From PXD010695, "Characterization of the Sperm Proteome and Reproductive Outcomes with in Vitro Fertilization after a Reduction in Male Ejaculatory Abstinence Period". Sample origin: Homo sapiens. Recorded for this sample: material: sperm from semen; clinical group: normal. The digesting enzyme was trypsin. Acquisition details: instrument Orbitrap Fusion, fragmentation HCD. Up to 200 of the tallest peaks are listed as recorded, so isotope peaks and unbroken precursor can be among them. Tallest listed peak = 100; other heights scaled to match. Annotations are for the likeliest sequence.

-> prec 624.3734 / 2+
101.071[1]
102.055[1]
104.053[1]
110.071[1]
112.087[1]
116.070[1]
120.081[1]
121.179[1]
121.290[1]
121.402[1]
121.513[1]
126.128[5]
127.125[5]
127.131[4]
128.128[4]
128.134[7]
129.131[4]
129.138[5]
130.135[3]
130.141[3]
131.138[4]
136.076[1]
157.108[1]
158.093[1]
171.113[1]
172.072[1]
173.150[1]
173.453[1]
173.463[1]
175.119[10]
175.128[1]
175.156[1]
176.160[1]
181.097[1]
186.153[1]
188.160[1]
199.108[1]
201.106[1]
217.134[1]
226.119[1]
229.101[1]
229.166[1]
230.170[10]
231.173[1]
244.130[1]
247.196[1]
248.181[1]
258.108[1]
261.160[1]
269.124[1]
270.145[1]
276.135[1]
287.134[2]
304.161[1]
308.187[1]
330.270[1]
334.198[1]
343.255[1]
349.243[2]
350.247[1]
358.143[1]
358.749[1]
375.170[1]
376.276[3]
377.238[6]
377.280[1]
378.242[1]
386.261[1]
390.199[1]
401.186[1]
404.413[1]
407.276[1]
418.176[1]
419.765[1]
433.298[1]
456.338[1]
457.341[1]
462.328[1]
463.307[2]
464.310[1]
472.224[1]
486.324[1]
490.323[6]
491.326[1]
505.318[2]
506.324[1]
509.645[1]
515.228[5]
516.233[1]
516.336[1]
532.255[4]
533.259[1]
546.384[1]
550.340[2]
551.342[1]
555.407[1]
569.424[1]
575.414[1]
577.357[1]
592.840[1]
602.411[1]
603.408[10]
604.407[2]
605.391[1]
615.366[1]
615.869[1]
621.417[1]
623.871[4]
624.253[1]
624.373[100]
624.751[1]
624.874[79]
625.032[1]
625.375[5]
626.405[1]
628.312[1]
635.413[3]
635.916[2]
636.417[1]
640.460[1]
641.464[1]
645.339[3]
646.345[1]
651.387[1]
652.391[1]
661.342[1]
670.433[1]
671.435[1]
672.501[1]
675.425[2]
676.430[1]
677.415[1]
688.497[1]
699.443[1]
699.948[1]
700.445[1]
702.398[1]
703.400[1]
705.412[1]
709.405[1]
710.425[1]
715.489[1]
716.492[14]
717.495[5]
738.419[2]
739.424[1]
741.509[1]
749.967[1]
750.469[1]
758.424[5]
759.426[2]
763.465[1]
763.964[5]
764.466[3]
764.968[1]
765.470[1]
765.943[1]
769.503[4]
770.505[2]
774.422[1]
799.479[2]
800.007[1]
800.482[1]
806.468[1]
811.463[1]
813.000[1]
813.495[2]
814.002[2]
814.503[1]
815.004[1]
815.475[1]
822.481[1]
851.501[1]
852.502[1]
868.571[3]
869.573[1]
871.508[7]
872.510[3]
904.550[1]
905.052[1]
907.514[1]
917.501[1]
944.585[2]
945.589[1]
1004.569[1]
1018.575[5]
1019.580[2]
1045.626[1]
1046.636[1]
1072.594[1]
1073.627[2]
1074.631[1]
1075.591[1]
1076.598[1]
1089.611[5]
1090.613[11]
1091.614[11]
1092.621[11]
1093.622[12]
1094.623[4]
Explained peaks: immonium E (102.055) | immonium M (104.053) | immonium R-NH3 (112.087) | immonium F (120.081) | tag reporter (126.128) | tag reporter (127.125) | tag reporter (127.131) | tag reporter (128.128) | tag reporter (128.134) | tag reporter (129.131) | tag reporter (129.138) | tag reporter (130.135) | tag reporter (130.141) | tag reporter (131.138) | y1-H2O (157.108) | y1-NH3 (158.093) | y1 (175.119) | tag ion (230.170) | tag ion 13C (231.173) | y2-NH3 (287.134) | y2 (304.161) | a1 (349.243) | a1 13C (350.247) | internal PME (358.143) | b1 (377.238) | b1 13C (378.242) | y3-NH3 (418.176) | a2 (462.328) | b2 (490.323) | b2 13C (491.326) | y4-NH3 (515.228) | y4-NH3 13C (516.233) | y4 (532.255) | y4 13C (533.259) | a3 (575.414) | b3 (603.408) | b3 13C (604.407) | parent-H2O 2+ (615.366) | parent-H2O 2+ 13C (615.869) | parent 2+ (624.373) | parent 2+ 13C (624.874) | parent 2+ 13C2 (625.375) | y5-NH3 (628.312) | y5 (645.339) | y5 13C (646.345) | a4 (688.497) | b4 (716.492) | b4 13C (717.495) | y6 (758.424) | y6 13C (759.426) | y7 (871.508) | y7 13C (872.510) | b6 (944.585) | b6 13C (945.589) | a7 (1045.626) | a7 13C (1046.636) | b7 (1073.627) | b7 13C (1074.631)
Proposed peptides:
1) (tmt)-FLILPMER (secure)
Theoretical neutral mass: 1246.7311 Da; Protein's organism: Homo sapiens; Measured neutral mass: 1246.732 Da; Residues whose order the peaks leave open: P5-M6